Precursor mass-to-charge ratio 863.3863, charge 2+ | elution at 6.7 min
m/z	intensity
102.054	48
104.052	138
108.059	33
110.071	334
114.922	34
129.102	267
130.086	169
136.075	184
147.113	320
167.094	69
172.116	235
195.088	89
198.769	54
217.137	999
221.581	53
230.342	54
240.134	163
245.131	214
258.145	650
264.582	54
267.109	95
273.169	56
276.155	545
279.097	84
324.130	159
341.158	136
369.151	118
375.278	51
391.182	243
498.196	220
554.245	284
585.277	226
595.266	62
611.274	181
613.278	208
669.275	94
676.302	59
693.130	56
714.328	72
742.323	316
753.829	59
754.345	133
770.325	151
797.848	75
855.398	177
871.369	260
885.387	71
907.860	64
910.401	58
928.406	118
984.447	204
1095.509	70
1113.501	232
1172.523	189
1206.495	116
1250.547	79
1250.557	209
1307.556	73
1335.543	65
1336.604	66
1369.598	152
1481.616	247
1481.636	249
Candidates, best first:
- MISSGHELTTDYDEK - secure, 99%
Modifications: none
Chemical formula: C72H112N18O29S
Calculated monoisotopic mass: 1724.7563 Da
Intensity explained: 73%
Precursor neutral mass: 1724.758 Da
Stretches of unproven order: M1-I2
Peak assignments: 217.137 = a2, 258.145 = y2-H2O, 276.155 = y2, 110.071 = immonium H, 147.113 = y1, 742.323 = b7, 554.245 = y4, 129.102 = y1-H2O, 871.369 = y7, 1481.636 = y13, 391.182 = y3, 1113.501 = y9, 585.277 = a6, 245.131 = b2, 1250.557 = y10, 613.278 = b6, 984.447 = y8, 1172.523 = b11, 136.075 = immonium Y, 855.398 = b8, 130.086 = y1-NH3, 324.130 = internal-GHE, 770.325 = y6, 104.052 = immonium M, 369.151 = internal-SSGH, 267.109 = internal-HE, 669.275 = y5, 195.088 = internal-GH, 279.097 = internal-DY, 1307.556 = y11, 714.328 = a7, 167.094 = internal-GH-CO, 595.266 = b6-H2O, 102.054 = immonium E

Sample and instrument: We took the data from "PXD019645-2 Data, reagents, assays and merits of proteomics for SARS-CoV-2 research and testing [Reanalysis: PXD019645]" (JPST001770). Proteins were proteolysed with trypsin. Spectra from Orbitrap Fusion Lumos.